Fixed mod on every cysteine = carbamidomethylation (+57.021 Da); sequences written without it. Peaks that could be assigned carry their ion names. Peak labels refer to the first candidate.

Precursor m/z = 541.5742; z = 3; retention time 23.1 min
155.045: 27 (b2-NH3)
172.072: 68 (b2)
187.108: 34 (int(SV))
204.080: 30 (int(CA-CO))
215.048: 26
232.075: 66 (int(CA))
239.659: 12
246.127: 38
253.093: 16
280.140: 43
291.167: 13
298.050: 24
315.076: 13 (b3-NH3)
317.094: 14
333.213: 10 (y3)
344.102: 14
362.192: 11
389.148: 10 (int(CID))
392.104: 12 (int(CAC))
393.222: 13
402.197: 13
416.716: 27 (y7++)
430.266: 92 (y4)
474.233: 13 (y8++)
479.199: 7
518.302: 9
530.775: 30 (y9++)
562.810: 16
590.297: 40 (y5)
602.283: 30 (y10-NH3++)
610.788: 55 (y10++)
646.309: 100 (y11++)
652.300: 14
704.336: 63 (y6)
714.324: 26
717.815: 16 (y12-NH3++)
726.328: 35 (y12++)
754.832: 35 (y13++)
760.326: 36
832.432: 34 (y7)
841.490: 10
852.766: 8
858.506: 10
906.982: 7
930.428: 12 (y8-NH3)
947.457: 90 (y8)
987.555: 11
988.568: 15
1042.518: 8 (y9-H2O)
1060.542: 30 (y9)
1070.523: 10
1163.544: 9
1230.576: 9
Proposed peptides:
#1 NGCACIDKNCPSVK (0.99)
Formula: C63H107N21O23S3
Calculated monoisotopic mass: 1621.7011 Da
Precursor error: -0.2 ppm
Bond coverage: 11 of 13
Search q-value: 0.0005
Source protein: Complement C3 (LOC106569365, A0A1S3LZ12)
Protein positions: 1498-1511
Protein's organism: Salmo salar
Residues whose order the peaks leave open: S12-K14

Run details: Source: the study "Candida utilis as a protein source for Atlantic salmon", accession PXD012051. The sample comes from Salmo salar. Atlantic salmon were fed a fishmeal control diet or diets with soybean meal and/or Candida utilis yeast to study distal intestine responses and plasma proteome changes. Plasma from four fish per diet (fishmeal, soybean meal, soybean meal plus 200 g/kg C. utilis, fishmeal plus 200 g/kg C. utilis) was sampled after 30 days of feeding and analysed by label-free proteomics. Experimental condition: material: blood plasma. Protease: trypsin. Note that the instrument was Q Exactive.